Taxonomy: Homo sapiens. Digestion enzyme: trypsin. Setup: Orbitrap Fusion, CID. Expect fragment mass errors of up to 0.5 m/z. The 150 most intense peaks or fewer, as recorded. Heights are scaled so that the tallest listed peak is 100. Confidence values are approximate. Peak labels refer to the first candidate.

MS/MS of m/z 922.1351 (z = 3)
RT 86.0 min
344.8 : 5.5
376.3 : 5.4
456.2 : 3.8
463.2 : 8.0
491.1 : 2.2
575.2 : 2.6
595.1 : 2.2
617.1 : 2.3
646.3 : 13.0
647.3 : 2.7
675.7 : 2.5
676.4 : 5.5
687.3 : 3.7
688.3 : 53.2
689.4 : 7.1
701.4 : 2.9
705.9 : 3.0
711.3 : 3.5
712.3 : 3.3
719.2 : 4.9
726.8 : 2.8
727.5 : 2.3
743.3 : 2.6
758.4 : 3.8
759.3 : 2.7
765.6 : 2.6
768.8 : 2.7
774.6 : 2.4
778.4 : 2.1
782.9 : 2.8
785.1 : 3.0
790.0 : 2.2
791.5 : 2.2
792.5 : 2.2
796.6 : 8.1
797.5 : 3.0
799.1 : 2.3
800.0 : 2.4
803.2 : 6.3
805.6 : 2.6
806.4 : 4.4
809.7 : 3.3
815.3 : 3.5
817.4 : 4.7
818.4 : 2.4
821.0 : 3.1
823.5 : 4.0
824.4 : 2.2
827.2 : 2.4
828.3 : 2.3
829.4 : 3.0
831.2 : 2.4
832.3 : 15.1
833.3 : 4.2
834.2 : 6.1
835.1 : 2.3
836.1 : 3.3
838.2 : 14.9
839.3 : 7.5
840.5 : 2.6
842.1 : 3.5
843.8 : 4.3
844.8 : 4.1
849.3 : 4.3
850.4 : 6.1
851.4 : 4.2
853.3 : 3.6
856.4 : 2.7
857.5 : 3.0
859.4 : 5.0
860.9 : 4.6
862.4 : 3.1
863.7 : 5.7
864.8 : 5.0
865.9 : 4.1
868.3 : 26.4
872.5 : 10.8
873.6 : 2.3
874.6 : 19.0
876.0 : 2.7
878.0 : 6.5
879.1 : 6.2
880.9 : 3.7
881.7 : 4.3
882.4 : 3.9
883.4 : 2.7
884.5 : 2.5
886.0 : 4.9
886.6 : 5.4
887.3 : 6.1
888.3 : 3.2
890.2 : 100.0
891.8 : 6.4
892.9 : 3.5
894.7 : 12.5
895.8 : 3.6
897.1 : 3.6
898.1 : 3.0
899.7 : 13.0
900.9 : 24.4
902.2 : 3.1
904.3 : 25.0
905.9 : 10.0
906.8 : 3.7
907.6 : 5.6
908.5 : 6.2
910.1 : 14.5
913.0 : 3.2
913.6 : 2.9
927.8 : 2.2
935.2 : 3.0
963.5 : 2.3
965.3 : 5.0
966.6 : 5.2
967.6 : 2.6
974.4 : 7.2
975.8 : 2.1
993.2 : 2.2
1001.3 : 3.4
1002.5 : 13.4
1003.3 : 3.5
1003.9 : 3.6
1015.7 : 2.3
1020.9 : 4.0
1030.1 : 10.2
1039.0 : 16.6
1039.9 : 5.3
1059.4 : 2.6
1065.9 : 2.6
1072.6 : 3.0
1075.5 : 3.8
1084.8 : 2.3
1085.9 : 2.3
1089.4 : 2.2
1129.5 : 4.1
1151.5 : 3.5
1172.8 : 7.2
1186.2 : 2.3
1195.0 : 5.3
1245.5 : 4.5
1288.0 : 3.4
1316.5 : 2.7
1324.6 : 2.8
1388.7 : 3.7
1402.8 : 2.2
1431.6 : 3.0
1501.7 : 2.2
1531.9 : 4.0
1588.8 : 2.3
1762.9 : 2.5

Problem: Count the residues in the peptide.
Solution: It has 21 residues.

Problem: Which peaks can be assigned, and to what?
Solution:
mz,ion
376.3,y1 +K[TMT6plex]
463.2,y2 +S
688.3,y4 +PQ
817.4,y5 +E
874.6,y6 +G
1089.4,y8 +SQ
646.3,b3 +[TMT6plex]-M[Oxidation]VK[Acetyl]
832.3,b4 +W
838.2,b13^2+
1039.0,b17^2+
856.4,y6-H2O
1030.1,b17-H2O^2+
796.6,y13^2+ or y20^3+
1002.5,y7 or b6
647.3,b3 isotope
689.4,y4 isotope
818.4,y5 isotope
833.3,b4 isotope

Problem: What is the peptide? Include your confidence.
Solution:
#1 [TMT6plex]-M[Oxidation]VK[Acetyl]WGLGLDDEGSSQGEPQSK[TMT6plex]	near certain, 98%